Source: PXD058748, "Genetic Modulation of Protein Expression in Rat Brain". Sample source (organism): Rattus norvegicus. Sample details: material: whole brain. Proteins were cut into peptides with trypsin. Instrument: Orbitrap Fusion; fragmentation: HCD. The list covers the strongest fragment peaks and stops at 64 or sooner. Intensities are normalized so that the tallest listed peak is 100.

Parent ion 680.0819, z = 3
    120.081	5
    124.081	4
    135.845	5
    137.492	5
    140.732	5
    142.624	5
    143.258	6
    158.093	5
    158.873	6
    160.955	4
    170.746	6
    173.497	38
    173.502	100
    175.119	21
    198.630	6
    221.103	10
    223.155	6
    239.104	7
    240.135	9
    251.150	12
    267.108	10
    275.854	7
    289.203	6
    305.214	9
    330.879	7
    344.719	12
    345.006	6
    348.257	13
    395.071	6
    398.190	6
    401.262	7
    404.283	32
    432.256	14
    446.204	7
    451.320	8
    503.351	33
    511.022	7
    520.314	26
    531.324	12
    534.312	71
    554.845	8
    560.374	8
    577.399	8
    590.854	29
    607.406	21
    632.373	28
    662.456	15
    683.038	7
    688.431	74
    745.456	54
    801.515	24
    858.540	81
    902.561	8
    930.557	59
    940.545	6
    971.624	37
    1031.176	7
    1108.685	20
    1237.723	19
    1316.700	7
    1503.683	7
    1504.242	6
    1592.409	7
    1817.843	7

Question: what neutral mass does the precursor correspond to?
Taking the proton mass 1.00728 off the m/z and then multiplying by 3 gives 2037.224 Da.

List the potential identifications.
[TMTpro]-VVGQIEHLLITVGSLR
Reliability: 0.99
Next best: none found

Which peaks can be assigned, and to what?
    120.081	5 [unknown]
    124.081	4 [unknown]
    135.845	5 [unknown]
    137.492	5 [unknown]
    140.732	5 [unknown]
    142.624	5 [unknown]
    143.258	6 [unknown]
    158.093	5 [y1-17]
    158.873	6 [unknown]
    160.955	4 [unknown]
    170.746	6 [unknown]
    173.497	38 [unknown]
    173.502	100 [unknown]
    175.119	21 [y1]
    198.630	6 [unknown]
    221.103	10 [unknown]
    223.155	6 [int. HL-28]
    239.104	7 [unknown]
    240.135	9 [unknown]
    251.150	12 [int. HL]
    267.108	10 [int. EH]
    275.854	7 [unknown]
    289.203	6 [unknown]
    305.214	9 [tag ion]
    330.879	7 [unknown]
    344.719	12 [unknown]
    345.006	6 [unknown]
    348.257	13 [unknown]
    395.071	6 [unknown]
    398.190	6 [unknown]
    401.262	7 [unknown]
    404.283	32 [b1]
    432.256	14 [y4]
    446.204	7 [unknown]
    451.320	8 [unknown]
    503.351	33 [b2]
    511.022	7 [unknown]
    520.314	26 [unknown]
    531.324	12 [y5]
    534.312	71 [b7^2]
    554.845	8 [y10^2]
    560.374	8 [b3]
    577.399	8 [unknown]
    590.854	29 [b8^2]
    607.406	21 [unknown]
    632.373	28 [y6]
    662.456	15 [unknown]
    683.038	7 [unknown]
    688.431	74 [b4]
    745.456	54 [y7]
    801.515	24 [b5]
    858.540	81 [y8]
    902.561	8 [a6]
    930.557	59 [b6]
    940.545	6 [unknown]
    971.624	37 [y9]
    1031.176	7 [unknown]
    1108.685	20 [y10]
    1237.723	19 [y11]
    1316.700	7 [unknown]
    1503.683	7 [unknown]
    1504.242	6 [unknown]
    1592.409	7 [unknown]
    1817.843	7 [unknown]

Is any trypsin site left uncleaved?
Missed cleavages: none.